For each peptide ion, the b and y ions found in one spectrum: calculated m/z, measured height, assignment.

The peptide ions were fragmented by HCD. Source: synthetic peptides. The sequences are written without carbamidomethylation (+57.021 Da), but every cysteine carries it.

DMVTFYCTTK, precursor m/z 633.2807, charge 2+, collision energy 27
Mz 147.1128 Int 200 "y1"
Mz 247.0747 Int 6801 "b2"
Mz 248.1605 Int 200 "y2"
Mz 346.1431 Int 1300 "b3"
Mz 349.2082 Int 500 "y3"
Mz 410.1889 Int 100 "y6^2"
Mz 447.1908 Int 600 "b4"
Mz 460.7128 Int 200 "y7^2"
Mz 509.2388 Int 1000 "y4"
Mz 510.2469 Int 300 "y8^2"
Mz 672.3021 Int 2600 "y5"
Mz 819.3705 Int 3601 "y6"
Mz 920.4182 Int 9999 "y7"
Mz 1019.4866 Int 3798 "y8"

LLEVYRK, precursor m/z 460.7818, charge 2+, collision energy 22
Mz 147.1128 Int 300 "y1"
Mz 227.1754 Int 3501 "b2"
Mz 303.2139 Int 100 "y2"
Mz 347.6978 Int 1500 "y5^2"
Mz 356.2180 Int 1100 "b3"
Mz 404.2398 Int 2900 "y6^2"
Mz 455.2864 Int 200 "b4"
Mz 466.2773 Int 1200 "y3"
Mz 565.3456 Int 2099 "y4"
Mz 694.3882 Int 9999 "y5"
Mz 774.4509 Int 400 "b6"
Mz 807.4723 Int 1300 "y6"

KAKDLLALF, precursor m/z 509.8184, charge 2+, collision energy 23
Mz 166.0863 Int 2600 "y1"
Mz 200.1394 Int 100 "b2"
Mz 279.1703 Int 2900 "y2"
Mz 328.2343 Int 100 "b3"
Mz 335.2183 Int 200 "b6^2"
Mz 350.2074 Int 400 "y3"
Mz 370.7369 Int 1200 "b7^2"
Mz 427.2789 Int 9999 "b8^2"
Mz 443.2613 Int 300 "b4"
Mz 463.2915 Int 100 "y4"
Mz 556.3453 Int 400 "b5"
Mz 576.3755 Int 100 "y5"
Mz 669.4294 Int 1500 "b6"
Mz 740.4665 Int 4499 "b7"
Mz 819.4974 Int 100 "y7"
Mz 853.5505 Int 2600 "b8"
Mz 890.5346 Int 600 "y8"

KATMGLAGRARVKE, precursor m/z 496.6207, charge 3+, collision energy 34
Mz 148.0604 Int 700 "y1"
Mz 200.1394 Int 600 "b2"
Mz 443.7645 Int 100 "y8^2"
Mz 479.2686 Int 300 "b10^2"
Mz 500.3065 Int 100 "y9^2"
Mz 528.8173 Int 1600 "y10^2"
Mz 594.3375 Int 1600 "y11^2"
Mz 602.3621 Int 100 "y5"
Mz 606.8533 Int 1200 "b12^2"
Mz 644.8613 Int 7402 "y12^2"
Mz 680.3799 Int 9999 "y13^2"

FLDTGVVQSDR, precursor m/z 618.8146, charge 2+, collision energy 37
Mz 175.1190 Int 4099 "y1"
Mz 261.1598 Int 2300 "b2"
Mz 290.1459 Int 400 "y2"
Mz 376.1867 Int 1300 "b3"
Mz 377.1779 Int 1400 "y3"
Mz 477.2344 Int 200 "b4"
Mz 505.2365 Int 2300 "y4"
Mz 534.2559 Int 200 "b5"
Mz 604.3049 Int 5000 "y5"
Mz 703.3734 Int 1500 "y6"
Mz 760.3948 Int 5297 "y7"
Mz 861.4424 Int 5800 "y8"
Mz 976.4694 Int 9999 "y9"
Mz 1089.5535 Int 1000 "y10"

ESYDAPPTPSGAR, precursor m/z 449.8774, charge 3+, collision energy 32
Mz 175.1190 Int 1526 "y1"
Mz 217.0819 Int 1017 "b2"
Mz 244.1348 Int 1017 "y5^2"
Mz 246.1561 Int 339 "y2"
Mz 294.6586 Int 339 "y6^2"
Mz 303.1775 Int 339 "y3"
Mz 343.1850 Int 678 "y7^2"
Mz 390.2096 Int 1526 "y4"
Mz 391.7114 Int 4067 "y8^2"
Mz 487.2623 Int 9999 "y5"
Mz 495.1722 Int 339 "b4"
Mz 566.2093 Int 1356 "b5"
Mz 588.3100 Int 1356 "y6"
Mz 663.2620 Int 678 "b6"
Mz 685.3628 Int 2881 "y7"
Mz 782.4155 Int 339 "y8"

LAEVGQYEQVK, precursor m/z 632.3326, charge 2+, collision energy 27
Mz 147.1128 Int 800 "y1"
Mz 185.1284 Int 5000 "b2"
Mz 246.1812 Int 500 "y2"
Mz 314.1711 Int 5497 "b3"
Mz 374.2398 Int 600 "y3"
Mz 413.2395 Int 1000 "b4"
Mz 426.2165 Int 200 "y7^2"
Mz 470.2609 Int 200 "b5"
Mz 475.7507 Int 600 "y8^2"
Mz 503.2824 Int 1000 "y4"
Mz 540.2720 Int 500 "y9^2"
Mz 575.7906 Int 400 "y10^2"
Mz 598.3195 Int 200 "b6"
Mz 666.3457 Int 2300 "y5"
Mz 761.3828 Int 100 "b7"
Mz 794.4043 Int 1000 "y6"
Mz 851.4258 Int 9999 "y7"
Mz 950.4942 Int 4199 "y8"
Mz 1018.4840 Int 200 "b9"
Mz 1079.5367 Int 3100 "y9"
Mz 1117.5524 Int 100 "b10"
Mz 1150.5739 Int 1200 "y10"